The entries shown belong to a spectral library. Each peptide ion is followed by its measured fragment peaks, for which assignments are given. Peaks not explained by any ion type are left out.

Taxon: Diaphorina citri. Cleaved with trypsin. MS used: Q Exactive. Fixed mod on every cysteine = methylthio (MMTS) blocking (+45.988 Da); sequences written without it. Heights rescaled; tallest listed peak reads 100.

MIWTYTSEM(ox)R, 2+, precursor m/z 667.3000
104.053 26% <imm(M)>
136.076 11% <imm(Y)>
159.091 83% <imm(W)>
175.119 9% <y1>
217.137 100% <a2>
245.132 18% <b2>
258.155 7% <y2-CH4SO>
260.139 8% <WT-CO internal>
265.119 5% <TY internal>
270.124 6% <WT-H2O internal>
288.133 9% <WT internal>
431.214 6% <b3>
474.232 5% <y4-CH4SO>
538.228 7% <y4>
575.279 14% <y5-CH4SO>
639.274 18% <y5>
738.342 19% <y6-CH4SO>
802.341 16% <y6>
839.386 24% <y7-CH4SO>
903.384 20% <y7>
1025.462 25% <y8-CH4SO>
1089.459 15% <y8>
Est. probability: 99%

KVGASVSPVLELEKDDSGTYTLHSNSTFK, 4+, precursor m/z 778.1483
216.098 36% <GAS internal>
243.135 22% <LE internal>
294.182 22% <y2>
315.164 19% <VGAS internal>
410.703 24% <y7++>
542.334 31% <b6>
596.309 25% <y5>
611.349 18% <b7-H2O>
629.360 40% <b7>
683.335 78% <y6>
773.898 33% <precursor-NH3++++>
774.142 71% <precursor-NH3++++ isotope>
820.397 100% <y7>
825.479 48% <b9>
827.742 24% <y22+++>
836.877 20% <y15++>
856.752 43% <y23+++>
900.916 28% <y16++>
918.786 19% <y25+++>
933.478 36% <y8>
947.981 22% <b19-H2O++>
961.481 24% <y27+++>
965.442 26% <y17++>
1034.535 34% <y9>
1067.610 33% <b11>
1086.508 22% <y19++>
1143.053 30% <y20++>
1241.113 39% <y22++>
1241.614 70% <y22++ isotope>
1284.632 34% <y23++>
1442.706 20% <y13>
Est. probability: 99%

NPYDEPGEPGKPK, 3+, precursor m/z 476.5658
102.055 99% <imm(E)>
129.102 100% <y1-H2O>
136.076 35% <imm(Y)>
147.113 22% <y1>
155.082 20% <PG internal>
186.124 28% <GK internal>
187.071 16% <GE internal>
226.155 25% <y2-H2O>
244.165 64% <y2>
263.672 79% <y5++>
283.177 34% <PGK internal>
284.124 20% <EPG internal>
375.164 11% <b3>
376.150 11% <PYD internal>
429.281 17% <y4>
490.189 11% <b4>
526.335 93% <y5>
619.234 19% <b5>
773.301 17% <b7>
809.456 10% <y8>
Est. probability: 99%